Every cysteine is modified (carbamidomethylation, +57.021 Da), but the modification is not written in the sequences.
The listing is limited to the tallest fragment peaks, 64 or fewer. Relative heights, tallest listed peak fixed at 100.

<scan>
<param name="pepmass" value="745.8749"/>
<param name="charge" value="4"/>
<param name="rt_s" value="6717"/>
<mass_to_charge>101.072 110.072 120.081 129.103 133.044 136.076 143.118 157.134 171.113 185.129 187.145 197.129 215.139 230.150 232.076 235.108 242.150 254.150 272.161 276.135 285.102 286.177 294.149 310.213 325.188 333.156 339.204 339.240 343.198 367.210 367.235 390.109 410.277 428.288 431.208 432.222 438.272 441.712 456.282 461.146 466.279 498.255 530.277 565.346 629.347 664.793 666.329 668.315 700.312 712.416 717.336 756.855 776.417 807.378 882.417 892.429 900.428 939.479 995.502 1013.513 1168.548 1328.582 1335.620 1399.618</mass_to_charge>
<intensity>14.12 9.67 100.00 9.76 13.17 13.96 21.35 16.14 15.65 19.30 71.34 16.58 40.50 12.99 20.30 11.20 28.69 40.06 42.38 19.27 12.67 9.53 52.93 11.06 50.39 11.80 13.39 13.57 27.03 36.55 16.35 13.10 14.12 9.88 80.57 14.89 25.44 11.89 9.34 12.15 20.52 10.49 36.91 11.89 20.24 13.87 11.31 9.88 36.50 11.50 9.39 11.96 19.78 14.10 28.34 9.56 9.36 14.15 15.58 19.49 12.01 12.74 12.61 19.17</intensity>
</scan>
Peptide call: VGFQSFFSLIAGLTIACNDYFVVHM[Oxidation]K
Match probability: 0.99
Chemical formula: C139H206N32O37S2
Calculated monoisotopic mass: 2979.4663 Da
Precursor mass error: +1.4 ppm
Protein's organism: Homo sapiens
Observed mass: 2979.470 Da
Assigned peaks: 101.072: immonium Q, 110.072: immonium H, 120.081: immonium F, 129.103: a2, 133.044: immonium C(cam), 136.076: immonium Y, 143.118: internal GL-CO, 157.134: internal IA-CO, 171.113: internal GL, 185.129: internal IA, 187.145: internal LT-CO, 197.129: internal LT-H2O, 215.139: internal LT, 230.150: y2-CH4SO, 232.076: internal AC, 235.108: internal SF, 242.150: internal IAG, 254.150: internal GLT-H2O, 272.161: internal GLT, 276.135: internal FQ, 285.102: internal HM[Oxidation], 286.177: internal TIA, 294.149: y2, 333.156: internal GFQ, 343.198: internal AGLT, 367.210: y3-CH4SO, 390.109: internal CND, 431.208: y3, 432.222: b4, 461.146: internal ACND, 466.279: y4-CH4SO, 530.277: y4, 565.346: y5-CH4SO, 629.347: y5, 664.793: y10²⁺, 666.329: b6, 668.315: y11-CH4SO²⁺, 700.312: y11²⁺, 712.416: y6-CH4SO, 756.855: y12²⁺, 776.417: y6, 807.378: y13²⁺, 882.417: b8-H2O, 892.429: y15²⁺, 900.428: b8, 939.479: y7, 995.502: b9-H2O, 1013.513: b9, 1168.548: y9, 1328.582: y10, 1335.620: y11-CH4SO, 1399.618: y11

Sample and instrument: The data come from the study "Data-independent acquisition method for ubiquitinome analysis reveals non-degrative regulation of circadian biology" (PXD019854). The biological source of the sample is Homo sapiens. Sample conditions: strain: U2OS; material: cells; treatment: MG132 (proteasome inhibitor); dose: 10 µM; time: 4 h; medium: DMEM with 10% fetal bovine serum; extract: diGly (K-ε-GG) antibody enrichment; fraction: pool P2. Digestion enzyme: trypsin. These are HCD spectra acquired on Q Exactive.